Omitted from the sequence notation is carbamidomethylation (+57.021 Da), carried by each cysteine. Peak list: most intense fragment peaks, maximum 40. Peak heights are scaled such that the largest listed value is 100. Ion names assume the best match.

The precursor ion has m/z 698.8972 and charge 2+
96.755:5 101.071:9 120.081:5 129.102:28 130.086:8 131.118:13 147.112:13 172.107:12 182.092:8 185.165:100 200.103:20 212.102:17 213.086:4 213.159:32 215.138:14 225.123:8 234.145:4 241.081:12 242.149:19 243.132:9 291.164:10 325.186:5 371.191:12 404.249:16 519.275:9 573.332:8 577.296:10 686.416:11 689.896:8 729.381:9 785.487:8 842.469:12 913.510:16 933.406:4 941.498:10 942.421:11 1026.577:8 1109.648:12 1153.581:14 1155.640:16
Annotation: 729.381 [y(7)]; 842.469 [y(8)]; 913.510 [y(9)]; 1026.577 [y(10)]; 1155.640 [y(11)]; 242.149 [b(2)]; 371.191 [b(3)]; 941.498 [b(9)]; 225.123 [b(2)-NH3]; 689.896 [prec-H2O 2+]; 101.071 [Q immonium]
First choice: LQELALSEGALPR
Conf.: highly likely
Close rivals: nothing close
Mods: none
Calculated monoisotopic mass: 1395.7722 Da
Error: +5.5 ppm
Source protein: J domain-containing protein (TRIADDRAFT_21978, B3RR77)
Neutral mass: 1395.780 Da
Residues whose order the peaks leave open: L1-Q2, S7-G9, A10-R13
Probably mixed in: VIEEQDDNPDFFKDLGSK, charge 3, m/z 699.33; its peaks: 147.112 [y(1)]; 213.159 [b(2)]; 234.145 [y(2)]; 291.164 [y(3)]; 404.249 [y(4)]; 519.275 [y(5)]; 1153.581 [y(10)]

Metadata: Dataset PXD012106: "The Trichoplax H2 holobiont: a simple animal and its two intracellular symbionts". Taxonomy: Trichoplax sp. H2. Sample conditions: material: whole animals. Proteolysis: trypsin. Fragmentation was carried out by HCD, with Q Exactive as the instrument.